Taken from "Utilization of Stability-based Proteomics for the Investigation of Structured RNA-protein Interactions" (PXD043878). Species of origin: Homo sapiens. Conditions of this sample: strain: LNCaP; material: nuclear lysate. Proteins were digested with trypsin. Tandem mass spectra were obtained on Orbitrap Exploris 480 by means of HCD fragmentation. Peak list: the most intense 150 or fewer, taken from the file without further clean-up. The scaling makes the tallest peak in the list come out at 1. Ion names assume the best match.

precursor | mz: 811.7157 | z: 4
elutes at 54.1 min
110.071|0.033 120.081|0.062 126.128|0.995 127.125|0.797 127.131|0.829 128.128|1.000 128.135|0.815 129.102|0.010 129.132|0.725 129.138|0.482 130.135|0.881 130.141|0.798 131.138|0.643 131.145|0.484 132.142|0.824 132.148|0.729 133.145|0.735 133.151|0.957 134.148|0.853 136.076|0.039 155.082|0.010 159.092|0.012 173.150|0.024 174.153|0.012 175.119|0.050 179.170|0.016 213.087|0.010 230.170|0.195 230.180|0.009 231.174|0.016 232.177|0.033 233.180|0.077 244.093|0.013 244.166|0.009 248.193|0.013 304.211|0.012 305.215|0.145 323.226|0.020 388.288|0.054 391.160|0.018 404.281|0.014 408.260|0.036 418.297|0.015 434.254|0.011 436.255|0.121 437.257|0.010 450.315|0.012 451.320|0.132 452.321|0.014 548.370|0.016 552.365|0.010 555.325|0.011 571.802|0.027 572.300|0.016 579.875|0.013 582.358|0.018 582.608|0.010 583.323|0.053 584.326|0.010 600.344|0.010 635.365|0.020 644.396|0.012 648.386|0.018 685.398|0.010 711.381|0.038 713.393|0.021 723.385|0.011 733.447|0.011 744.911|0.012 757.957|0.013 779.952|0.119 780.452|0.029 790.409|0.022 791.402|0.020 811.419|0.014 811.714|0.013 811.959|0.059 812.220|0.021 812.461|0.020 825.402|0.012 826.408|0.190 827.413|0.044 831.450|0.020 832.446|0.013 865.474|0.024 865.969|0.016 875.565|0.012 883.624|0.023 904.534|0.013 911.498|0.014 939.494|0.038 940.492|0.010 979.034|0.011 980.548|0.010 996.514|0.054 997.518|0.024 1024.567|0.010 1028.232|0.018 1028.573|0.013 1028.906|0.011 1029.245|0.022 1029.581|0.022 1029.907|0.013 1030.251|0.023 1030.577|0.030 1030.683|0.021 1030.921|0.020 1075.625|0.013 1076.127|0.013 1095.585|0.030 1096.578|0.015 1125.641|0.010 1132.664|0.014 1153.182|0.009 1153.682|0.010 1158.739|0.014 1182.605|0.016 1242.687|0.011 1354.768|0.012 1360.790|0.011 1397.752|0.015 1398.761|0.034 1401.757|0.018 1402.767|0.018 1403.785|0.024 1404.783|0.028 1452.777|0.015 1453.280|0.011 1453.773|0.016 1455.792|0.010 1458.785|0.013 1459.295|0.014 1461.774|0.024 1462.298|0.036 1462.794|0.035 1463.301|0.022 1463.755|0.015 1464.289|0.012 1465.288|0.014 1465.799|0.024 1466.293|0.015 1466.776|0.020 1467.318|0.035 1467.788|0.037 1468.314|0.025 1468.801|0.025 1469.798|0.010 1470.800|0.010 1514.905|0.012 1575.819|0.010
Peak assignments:
128.128,tag reporter
126.128,tag reporter
133.151,tag reporter
130.135,tag reporter
134.148,tag reporter
127.131,tag reporter
132.142,tag reporter
128.135,tag reporter
130.141,tag reporter
127.125,tag reporter
133.145,tag reporter
132.148,tag reporter
129.132,tag reporter
131.138,tag reporter
131.145,tag reporter
129.138,tag reporter
826.408,b4
305.215,whole tag
451.320,y1
436.255,b1
120.081,imm(F)
996.514,b6
583.323,b2
827.413,b4+i
711.381,b3
939.494,b5
408.260,a1
1095.585,b7
1404.783,y16(2+)
865.474,b10(2+)
997.518,b6+i
883.624,y2
1030.683,y3
635.365,internal SK[+304.2071]D
391.160,internal FQD
865.969,b10(2+)+i
1182.605,b8
1096.578,b7+i
452.321,y1+i
911.498,a5
1158.739,y4
811.714,parent(4+)
757.957,y7(2+)
579.875,y4(2+)
644.396,y5(2+)
1514.905,y7
555.325,a2
979.034,b12(2+)
437.257,b1+i
1153.682,y12(2+)+i
584.326,b2+i
940.492,b5+i
1153.182,y12(2+)
Best match: [+304.2071]-MFQDIGVSK[+304.2071]DLNEQFK[+304.2071]K[+304.2071], probability 99%
Modifications: a TMTpro tag on the N-terminus, a TMTpro tag on K9, a TMTpro tag on K16 and a TMTpro tag on K17; Molecular formula: C122[13C]28H243N27[15N]8O40S; Calculated monoisotopic mass: 3242.8479 Da; Mass error: -4.4 ppm; Explained intensity: 87%; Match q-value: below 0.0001; Source protein: Cullin-1 (CUL1, Q13616); Position in protein: 507-523; Protein's organism: Homo sapiens; Neutral mass: 3242.834 Da; Residues whose order the peaks leave open: K9-D10, L11-N12